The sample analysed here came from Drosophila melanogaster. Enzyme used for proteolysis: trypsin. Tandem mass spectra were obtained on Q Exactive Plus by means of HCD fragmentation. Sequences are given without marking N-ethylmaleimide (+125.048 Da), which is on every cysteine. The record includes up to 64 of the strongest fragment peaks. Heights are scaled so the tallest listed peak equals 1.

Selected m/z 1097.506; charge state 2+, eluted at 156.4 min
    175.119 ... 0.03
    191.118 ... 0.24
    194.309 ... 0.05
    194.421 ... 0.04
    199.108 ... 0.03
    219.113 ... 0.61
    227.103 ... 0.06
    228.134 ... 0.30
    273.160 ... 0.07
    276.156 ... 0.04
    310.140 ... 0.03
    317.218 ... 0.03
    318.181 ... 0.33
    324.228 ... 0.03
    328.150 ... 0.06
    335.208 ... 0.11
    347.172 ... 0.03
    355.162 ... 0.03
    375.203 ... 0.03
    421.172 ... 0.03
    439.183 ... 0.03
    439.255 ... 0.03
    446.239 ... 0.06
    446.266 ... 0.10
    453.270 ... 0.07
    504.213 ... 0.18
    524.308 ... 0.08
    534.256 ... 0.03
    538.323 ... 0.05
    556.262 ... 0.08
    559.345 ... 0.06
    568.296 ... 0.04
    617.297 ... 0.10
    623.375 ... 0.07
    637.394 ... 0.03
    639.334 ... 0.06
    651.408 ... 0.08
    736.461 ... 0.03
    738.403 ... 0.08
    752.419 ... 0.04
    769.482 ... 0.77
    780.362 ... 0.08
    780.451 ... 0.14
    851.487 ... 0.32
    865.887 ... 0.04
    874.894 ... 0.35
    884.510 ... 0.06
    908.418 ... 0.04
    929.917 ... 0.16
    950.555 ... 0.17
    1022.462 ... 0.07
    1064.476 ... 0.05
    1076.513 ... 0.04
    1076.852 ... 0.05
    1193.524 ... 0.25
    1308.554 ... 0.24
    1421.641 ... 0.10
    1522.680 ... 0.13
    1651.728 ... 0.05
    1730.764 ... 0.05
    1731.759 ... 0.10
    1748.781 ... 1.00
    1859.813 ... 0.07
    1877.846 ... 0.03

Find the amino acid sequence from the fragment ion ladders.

The precursor sits at m/z 1097.506 with charge 2+, so the neutral mass is 2192.997 Da.

We read the y series from the C-terminus, starting from water plus a proton (19.018):
y2 276.156: +257.138 = a gap that fits E + K, or R + T (order open)
y3 504.213: +228.057 = C(+125.05)
y4 617.297: +113.084 = L/I
y5 780.362: +163.065 = Y
y6 908.418: +128.056 = Q
y7 1022.462: +114.044 = N
y9 1193.524: +171.062 = a gap that fits G + N (order open)
y10 1308.554: +115.030 = D
y11 1421.641: +113.087 = L/I
y12 1522.680: +101.039 = T
y13 1651.728: +129.048 = E
y14 1748.781: +97.053 = P
Interval from the last y ion to the full peptide (MH+): 445.22 = a gap, left open

In the b series, reading runs from the N-terminus and begins at a proton (1.007):
b2 219.113: +218.106 = a gap that fits A + F (order open)
b3 318.181: +99.068 = V
b4 446.239: +128.058 = Q

From these steps alone: (218.106 Da)VQPETLD(171.062 Da)NQYLC(257.138 Da). Leu and Ile weigh the same, so both are written L.

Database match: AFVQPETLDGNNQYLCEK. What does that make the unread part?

218.106: AF, 218.106 by calculation
171.062: GN, 171.064 by calculation
257.138: EK, 257.138 by calculation
Calculated mass 2193.005 Da; observed 2192.997 Da.

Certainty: 99%
Peak assignments:
mz,ion
1748.781,y14
219.113,b2
874.894,y14++
318.181,b3
228.134,int. VQ
1193.524,y9
1308.554,y10
191.118,a2
504.213,y3
929.917,y15-H2O++
1522.680,y12
617.297,y4
1421.641,y11
1731.759,y14-NH3
780.362,y5
556.262,int. PETLD
1859.813,y15-NH3
1022.462,y7
446.239,b4
328.150,int. PET
227.103,int. PE
1651.728,y13
1730.764,y14-H2O
865.887,y14-H2O++
276.156,y2
908.418,y6
375.203,int. FVQ
199.108,int. PE-CO
310.140,int. PET-H2O
355.162,int. QPE